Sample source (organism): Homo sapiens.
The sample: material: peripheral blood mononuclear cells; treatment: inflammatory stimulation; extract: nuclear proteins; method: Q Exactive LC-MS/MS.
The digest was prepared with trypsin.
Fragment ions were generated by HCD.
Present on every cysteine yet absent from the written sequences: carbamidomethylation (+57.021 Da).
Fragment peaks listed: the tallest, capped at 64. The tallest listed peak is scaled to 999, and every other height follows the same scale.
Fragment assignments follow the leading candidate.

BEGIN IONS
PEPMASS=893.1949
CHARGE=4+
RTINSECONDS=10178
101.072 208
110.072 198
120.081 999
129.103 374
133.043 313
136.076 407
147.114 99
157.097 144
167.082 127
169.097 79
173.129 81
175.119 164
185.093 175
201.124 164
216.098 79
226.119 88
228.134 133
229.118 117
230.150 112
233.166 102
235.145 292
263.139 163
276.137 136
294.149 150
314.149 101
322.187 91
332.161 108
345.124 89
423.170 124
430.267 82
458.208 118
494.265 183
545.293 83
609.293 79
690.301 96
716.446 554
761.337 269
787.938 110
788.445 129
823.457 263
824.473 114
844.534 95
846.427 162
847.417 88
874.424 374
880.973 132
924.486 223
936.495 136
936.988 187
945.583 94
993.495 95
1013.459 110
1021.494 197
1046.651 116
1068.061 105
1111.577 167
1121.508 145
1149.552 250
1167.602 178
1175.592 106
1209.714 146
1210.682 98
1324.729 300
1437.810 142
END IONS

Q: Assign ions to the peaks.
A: y1+ +R (175.12), y2+ +F (322.19), y6+ (716.45), y7+ +K (844.53), y8+ +T (945.58), y11+ +DYT (1324.73), y12+ +I (1437.81), y13++ +H (787.94), y14++ +A (823.46), y15++ +N[Deamidated] (880.97), y16++ +S (924.49), y19++ +SSL (1068.06), y20++ +S (1111.58), b2+ +VY (263.14), b3+ +C (423.17), a2+ (235.15), PS-CO internal (157.10), PS-H2O internal (167.08), PA internal (169.10), SL-CO internal (173.13), PS internal (185.09), SL internal (201.12), QS internal (216.10), VQ internal (228.13), ID internal (229.12), TK internal (230.15), PSC internal (345.12), PSCL internal (458.21), imm. Q (101.07), imm. H (110.07), imm. F (120.08), imm. C(cam) (133.04), imm. Y (136.08), y13++ isotope (788.45)

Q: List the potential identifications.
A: VYCGPSPSCLVQSSSLSN[Deamidated]AHIDYTTKPAIIFR
Probability correct: 99%